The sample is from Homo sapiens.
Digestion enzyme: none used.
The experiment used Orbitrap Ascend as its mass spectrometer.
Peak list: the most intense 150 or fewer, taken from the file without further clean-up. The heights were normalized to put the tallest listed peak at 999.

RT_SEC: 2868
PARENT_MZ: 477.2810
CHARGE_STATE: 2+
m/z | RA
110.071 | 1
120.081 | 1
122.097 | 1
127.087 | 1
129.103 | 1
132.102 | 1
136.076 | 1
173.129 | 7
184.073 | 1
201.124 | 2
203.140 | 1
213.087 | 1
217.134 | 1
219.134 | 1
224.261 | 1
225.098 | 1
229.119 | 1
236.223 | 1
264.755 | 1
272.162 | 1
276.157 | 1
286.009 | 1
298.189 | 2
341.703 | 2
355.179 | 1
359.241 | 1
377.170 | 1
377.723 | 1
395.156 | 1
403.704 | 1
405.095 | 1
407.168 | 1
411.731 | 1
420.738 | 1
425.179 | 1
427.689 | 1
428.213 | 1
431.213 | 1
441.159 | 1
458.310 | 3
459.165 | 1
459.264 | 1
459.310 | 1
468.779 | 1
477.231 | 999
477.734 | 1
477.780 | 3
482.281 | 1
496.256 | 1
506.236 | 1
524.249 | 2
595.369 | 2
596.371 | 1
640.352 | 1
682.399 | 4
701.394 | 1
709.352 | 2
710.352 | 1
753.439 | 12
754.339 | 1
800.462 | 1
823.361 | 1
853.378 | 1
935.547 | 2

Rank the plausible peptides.
SLASHVARL, very high, 99%

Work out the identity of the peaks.
imm H at 110.071 | y1 at 132.102 | a2 at 173.129 | b2 at 201.124 | int SH at 225.098 | b3 at 272.162 | y5^2 at 298.189 | y6^2 at 341.703 | y3 at 359.241 | b8^2 at 411.731 | y4 at 458.310 | y4 13C at 459.310 | b5 at 496.256 | y5 at 595.369 | y5 13C at 596.371 | y6 at 682.399 | y7 at 753.439